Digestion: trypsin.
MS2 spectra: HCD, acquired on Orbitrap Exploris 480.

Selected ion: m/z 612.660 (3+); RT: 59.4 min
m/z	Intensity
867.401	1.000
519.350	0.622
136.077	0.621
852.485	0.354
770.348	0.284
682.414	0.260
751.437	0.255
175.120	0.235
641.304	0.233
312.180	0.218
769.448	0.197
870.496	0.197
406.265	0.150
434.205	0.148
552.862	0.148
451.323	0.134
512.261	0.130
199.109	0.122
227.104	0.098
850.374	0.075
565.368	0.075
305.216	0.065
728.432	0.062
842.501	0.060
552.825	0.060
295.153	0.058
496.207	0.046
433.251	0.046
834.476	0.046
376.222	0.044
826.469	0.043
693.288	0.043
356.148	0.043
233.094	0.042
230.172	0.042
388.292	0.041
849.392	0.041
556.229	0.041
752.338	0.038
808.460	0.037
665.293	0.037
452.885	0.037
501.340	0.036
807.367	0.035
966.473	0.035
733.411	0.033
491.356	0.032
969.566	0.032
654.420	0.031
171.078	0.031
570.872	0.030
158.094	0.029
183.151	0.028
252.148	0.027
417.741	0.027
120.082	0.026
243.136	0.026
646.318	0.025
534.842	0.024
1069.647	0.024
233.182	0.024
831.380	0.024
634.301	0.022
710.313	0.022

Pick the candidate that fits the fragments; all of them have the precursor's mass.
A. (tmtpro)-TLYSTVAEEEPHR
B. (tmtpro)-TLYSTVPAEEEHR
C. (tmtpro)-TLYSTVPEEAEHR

Answer: C
Matches among the b and y ions: 11 for A, 12 for B and 14 for C.

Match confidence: 99%
Annotated peaks: 867.401 -> y7 | 519.350 -> b2 | 136.077 -> Y immonium | 852.485 -> b5-H2O | 770.348 -> y6 | 682.414 -> b3 | 751.437 -> b4-H2O | 175.120 -> y1 | 641.304 -> y5 | 312.180 -> y2 | 769.448 -> b4 | 870.496 -> b5 | 406.265 -> b1 | 434.205 -> y7^2 | 512.261 -> y4 | 199.109 -> internal PE-CO | 227.104 -> internal PE | 850.374 -> y7-NH3 | 305.216 -> whole tag | 842.501 -> a5 | 295.153 -> y2-NH3 | 693.288 -> internal PEEAEH | 356.148 -> internal PEE | 849.392 -> y7-H2O | 556.229 -> internal PEEAE | 752.338 -> y6-H2O | 501.340 -> b2-H2O | 966.473 -> y8 | 491.356 -> a2 | 969.566 -> b6 | 654.420 -> a3 | 158.094 -> y1-NH3